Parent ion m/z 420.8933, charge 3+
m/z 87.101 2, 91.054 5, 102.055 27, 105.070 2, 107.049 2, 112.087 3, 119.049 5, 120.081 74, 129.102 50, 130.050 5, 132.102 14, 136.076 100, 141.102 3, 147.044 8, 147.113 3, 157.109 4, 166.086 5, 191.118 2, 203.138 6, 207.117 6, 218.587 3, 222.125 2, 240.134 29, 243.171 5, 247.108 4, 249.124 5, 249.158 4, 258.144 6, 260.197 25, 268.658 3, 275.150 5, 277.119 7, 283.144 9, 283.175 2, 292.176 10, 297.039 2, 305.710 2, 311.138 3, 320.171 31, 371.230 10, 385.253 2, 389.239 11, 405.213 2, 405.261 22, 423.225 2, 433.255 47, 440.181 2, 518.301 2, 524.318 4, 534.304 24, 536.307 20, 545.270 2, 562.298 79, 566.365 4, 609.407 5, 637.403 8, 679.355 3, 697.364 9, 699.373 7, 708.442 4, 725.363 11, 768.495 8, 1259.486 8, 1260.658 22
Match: RYLEYFEKI, near certain
Calculated monoisotopic mass: 1259.6550 Da
Error: +2.4 ppm
Species: Homo sapiens
Fragment matches:
- 132.10: y(1)
- 260.20: y(2)
- 389.24: y(3)
- 536.31: y(4)
- 268.66: y(4)²⁺
- 699.37: y(5)
- 320.17: b(2)
- 433.26: b(3)
- 562.30: b(4)
- 725.36: b(5)
- 243.17: y(2)-NH3
- 371.23: y(3)-H2O
- 518.30: y(4)-H2O
- 545.27: b(4)-NH3
- 292.18: a(2)
- 405.26: a(3)
- 534.30: a(4)
- 697.36: a(5)
- 1260.66: precursor
- 240.13: int. EK-H2O
- 249.12: int. FE-CO
- 258.14: int. EK
- 277.12: int. FE
- 283.14: int. YF-CO
- 311.14: int. YF
- 405.21: int. FEK
- 440.18: int. EYF
- 102.06: E immonium
- 112.09: R-NH3 immonium
- 120.08: F immonium
- 136.08: Y immonium

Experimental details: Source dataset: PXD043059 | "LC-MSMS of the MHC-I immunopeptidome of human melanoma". In terms of species, the sample is from Homo sapiens. Conditions of this sample: extract: MHC class I immunoprecipitated peptides. Keep in mind that nobody digested this sample with a protease before measuring it. Spectra were acquired on orbitrap.